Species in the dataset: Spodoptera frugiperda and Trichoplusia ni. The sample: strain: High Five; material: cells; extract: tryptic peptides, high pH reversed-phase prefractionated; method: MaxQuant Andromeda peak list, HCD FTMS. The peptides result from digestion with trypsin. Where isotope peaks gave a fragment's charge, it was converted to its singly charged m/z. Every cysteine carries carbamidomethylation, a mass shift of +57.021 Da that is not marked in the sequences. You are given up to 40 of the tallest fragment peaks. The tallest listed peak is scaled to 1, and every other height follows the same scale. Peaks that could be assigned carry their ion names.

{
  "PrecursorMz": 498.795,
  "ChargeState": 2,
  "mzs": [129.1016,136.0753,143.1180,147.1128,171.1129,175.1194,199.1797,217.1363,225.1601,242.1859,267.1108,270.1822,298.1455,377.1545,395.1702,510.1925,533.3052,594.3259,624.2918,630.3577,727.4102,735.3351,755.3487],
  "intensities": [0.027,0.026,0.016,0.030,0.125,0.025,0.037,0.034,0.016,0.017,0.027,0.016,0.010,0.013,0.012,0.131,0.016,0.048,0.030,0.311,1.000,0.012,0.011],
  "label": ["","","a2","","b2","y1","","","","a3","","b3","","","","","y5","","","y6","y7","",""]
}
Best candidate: VAVPPATSVR
Posterior probability: 0.99
Molecular formula: C44H77N13O13; Calculated mass: 995.5764 Da; Bond coverage: 5 of 9; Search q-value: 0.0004; Species: Trichoplusia ni; Precursor neutral mass: 995.575 Da; Order taken from the database: V1-A2, A6-V9